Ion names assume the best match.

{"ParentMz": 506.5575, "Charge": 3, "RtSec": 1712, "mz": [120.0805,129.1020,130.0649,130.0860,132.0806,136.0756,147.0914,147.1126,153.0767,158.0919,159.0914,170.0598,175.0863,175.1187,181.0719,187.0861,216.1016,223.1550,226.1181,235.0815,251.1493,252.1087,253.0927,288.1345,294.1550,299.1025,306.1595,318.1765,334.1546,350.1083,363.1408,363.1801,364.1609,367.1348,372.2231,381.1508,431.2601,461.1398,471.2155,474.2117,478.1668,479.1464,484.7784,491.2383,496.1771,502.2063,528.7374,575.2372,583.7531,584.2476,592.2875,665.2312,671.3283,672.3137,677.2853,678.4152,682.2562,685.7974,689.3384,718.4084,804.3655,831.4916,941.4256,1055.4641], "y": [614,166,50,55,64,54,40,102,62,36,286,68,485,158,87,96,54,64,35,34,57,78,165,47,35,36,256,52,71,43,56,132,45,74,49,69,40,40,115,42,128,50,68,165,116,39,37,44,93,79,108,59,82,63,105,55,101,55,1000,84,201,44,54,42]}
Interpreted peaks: 175.1187 is y1 | 306.1595 is y2 | 363.1801 is y3 | 491.2383 is y4 | 592.2875 is y5 | 689.3384 is y6 | 804.3655 is y7 | 941.4256 is y8 | 471.2155 is y8²⁺ | 1055.4641 is y9 | 685.7974 is y11²⁺ | 334.1546 is b2 | 158.0919 is y1-NH3 | 474.2117 is y4-NH3 | 288.1345 is y5-NH3²⁺ | 671.3283 is y6-H2O | 672.3137 is y6-NH3 | 583.7531 is y10-H2O²⁺ | 584.2476 is y10-NH3²⁺ | 677.2853 is y11-NH3²⁺ | 252.1087 is int NH | 253.0927 is int HD | 363.1408 is int ENH-H2O | 367.1348 is int NHD | 381.1508 is int ENH | 496.1771 is int ENHD | 120.0805 is imm F | 159.0914 is imm W
Peptide call: FWENHDPTQGMR - 99%
Mods: none; Monoisotopic mass: 1516.6517 Da; Error: -0.7 ppm; Share of listed intensity explained: 62%

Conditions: Organism: Homo sapiens. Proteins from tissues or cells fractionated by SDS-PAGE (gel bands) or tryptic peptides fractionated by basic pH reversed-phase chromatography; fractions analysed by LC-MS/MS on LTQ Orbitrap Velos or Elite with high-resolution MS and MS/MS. Experimental condition: clinical group: histologically normal; time: adult; material: monocytes; extract: basic reversed-phase peptide fractionation; method: basic reversed-phase fractionation, LTQ Orbitrap Elite; fraction: 15. Tandem mass spectra were obtained by HCD.